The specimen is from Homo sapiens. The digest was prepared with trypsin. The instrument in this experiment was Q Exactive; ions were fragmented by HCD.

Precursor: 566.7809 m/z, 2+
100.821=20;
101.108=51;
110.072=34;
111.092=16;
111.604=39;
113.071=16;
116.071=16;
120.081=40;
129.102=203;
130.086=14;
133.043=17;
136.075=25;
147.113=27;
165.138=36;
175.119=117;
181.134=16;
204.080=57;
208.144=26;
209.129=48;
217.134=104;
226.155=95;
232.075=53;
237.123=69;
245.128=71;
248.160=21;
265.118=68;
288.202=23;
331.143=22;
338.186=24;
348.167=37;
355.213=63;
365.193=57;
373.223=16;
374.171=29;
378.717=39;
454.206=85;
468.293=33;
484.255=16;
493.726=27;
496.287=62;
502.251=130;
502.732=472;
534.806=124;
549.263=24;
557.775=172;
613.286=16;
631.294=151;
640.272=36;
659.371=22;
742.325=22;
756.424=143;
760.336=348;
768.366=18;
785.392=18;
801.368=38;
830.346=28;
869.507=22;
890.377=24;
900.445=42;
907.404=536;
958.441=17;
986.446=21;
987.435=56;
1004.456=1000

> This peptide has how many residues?
Peptide length = 8 residues.

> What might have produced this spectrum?
1. KPFEEHW[Trp->Kynurenin]R (0.90)

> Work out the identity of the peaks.
175.119 y1, 365.193 y2, 502.251 y3, 631.294 y4, 760.336 y5, 907.404 y6, 454.206 y6++, 1004.456 y7, 502.732 y7++, 226.155 b2, 373.223 b3, 768.366 b6, 958.441 b7, 348.167 y2-NH3, 613.286 y4-H2O, 742.325 y5-H2O, 890.377 y6-NH3, 986.446 y7-H2O, 987.435 y7-NH3, 493.726 y7-H2O++, 208.144 b2-H2O, 209.129 b2-NH3, 355.213 b3-H2O, 484.255 b4-H2O, 101.108 a1, 557.775 precursor-H2O++, 217.134 int PF-CO, 245.128 int PF, 374.171 int PFE, 640.272 int PFEEH, 830.346 int PFEEHW[Trp->Kynurenin], 110.072 H immonium, 120.081 F immonium